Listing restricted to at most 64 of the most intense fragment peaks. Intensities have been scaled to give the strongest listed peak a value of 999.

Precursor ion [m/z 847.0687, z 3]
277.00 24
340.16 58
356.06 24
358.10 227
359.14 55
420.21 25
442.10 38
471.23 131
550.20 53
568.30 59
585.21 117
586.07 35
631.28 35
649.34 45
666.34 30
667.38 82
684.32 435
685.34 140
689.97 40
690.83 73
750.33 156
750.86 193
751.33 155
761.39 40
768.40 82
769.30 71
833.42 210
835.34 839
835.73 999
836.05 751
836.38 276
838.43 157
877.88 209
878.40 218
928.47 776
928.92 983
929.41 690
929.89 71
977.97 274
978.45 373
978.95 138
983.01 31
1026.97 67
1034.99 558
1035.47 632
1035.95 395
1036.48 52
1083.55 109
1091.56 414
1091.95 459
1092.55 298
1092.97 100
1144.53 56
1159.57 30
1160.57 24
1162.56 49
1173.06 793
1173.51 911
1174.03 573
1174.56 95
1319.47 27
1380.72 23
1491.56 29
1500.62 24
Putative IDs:
1. GHYLNVTAPSPEEMYERAEFAK (prob. 0.90)
Elemental formula: C113H167N29O36S
Precursor mass error: -0.3 ppm
Bonds covered: 8 of 21
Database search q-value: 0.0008
Measured neutral mass: 2538.184 Da
Residues the ladder does not order: G1-H2, A8-S10, P11-E13, M14-K22
What each peak is:
340.16,b3-H2O+
358.10,b3+
359.14,b3+ M+1
471.23,b4+
568.30,b5-NH3+
585.21,b5+
586.07,b5+ M+1
666.34,b6-H2O+
667.38,b6-NH3+
684.32,b6+
685.34,b6+ M+1
750.33,y12++
768.40,b7-NH3+
833.42,y7-NH3+ or y14-H2O++
838.43,b8-H2O+
878.40,y15++
928.92,y16++
978.45,y17++
1035.47,y18++
1091.95,y19++
1144.53,y9+
1173.51,y20++

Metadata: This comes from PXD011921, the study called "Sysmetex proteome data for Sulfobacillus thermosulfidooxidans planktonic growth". Sample details: organism: Sulfobacillus thermosulfidooxidans; strain: DSM 9293; genome: GCF_900176145.1; material: planktonic cells. The proteins had been digested by trypsin. Instrument | LTQ Orbitrap Elite. Fragment masses are of low resolution, good to about 0.5 m/z.